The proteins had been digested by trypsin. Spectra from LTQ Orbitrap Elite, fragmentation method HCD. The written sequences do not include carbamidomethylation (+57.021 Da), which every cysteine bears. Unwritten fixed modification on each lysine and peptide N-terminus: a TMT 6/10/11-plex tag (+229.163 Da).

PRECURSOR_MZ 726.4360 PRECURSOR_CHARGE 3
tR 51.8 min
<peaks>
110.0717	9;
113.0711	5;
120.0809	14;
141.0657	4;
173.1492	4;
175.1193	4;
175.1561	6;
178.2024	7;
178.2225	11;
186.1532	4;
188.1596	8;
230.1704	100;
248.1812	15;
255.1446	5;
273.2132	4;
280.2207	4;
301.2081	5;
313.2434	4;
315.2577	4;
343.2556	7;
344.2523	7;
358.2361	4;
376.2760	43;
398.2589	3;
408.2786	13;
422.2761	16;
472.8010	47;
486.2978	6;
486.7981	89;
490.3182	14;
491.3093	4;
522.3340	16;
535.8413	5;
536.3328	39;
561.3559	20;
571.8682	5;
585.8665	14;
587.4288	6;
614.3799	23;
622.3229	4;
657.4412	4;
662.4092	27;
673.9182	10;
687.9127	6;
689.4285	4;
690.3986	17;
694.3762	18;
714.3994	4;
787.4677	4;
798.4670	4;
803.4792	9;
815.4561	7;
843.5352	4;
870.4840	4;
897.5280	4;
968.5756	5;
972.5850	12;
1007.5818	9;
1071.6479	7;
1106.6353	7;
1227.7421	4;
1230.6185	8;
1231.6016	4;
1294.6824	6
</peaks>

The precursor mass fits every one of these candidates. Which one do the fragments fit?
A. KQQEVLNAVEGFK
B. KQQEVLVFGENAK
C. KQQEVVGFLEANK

The answer is C. b and y ions matched to peaks: 9 for A, 11 for B and 18 for C.

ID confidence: 99%
Fragment assignments: 120.0809 (immonium F), 230.1704 (whole tag), 376.2760 (y1), 422.2761 (b3++), 486.7981 (b4++), 490.3182 (y2), 536.3328 (b5++), 561.3559 (y3), 585.8665 (b6++), 587.4288 (b1), 614.3799 (b7++), 687.9127 (b8++), 690.3986 (y4), 803.4792 (y5), 843.5352 (b3), 972.5850 (b4), 1007.5818 (y7), 1071.6479 (b5), 1106.6353 (y8), 1227.7421 (b7)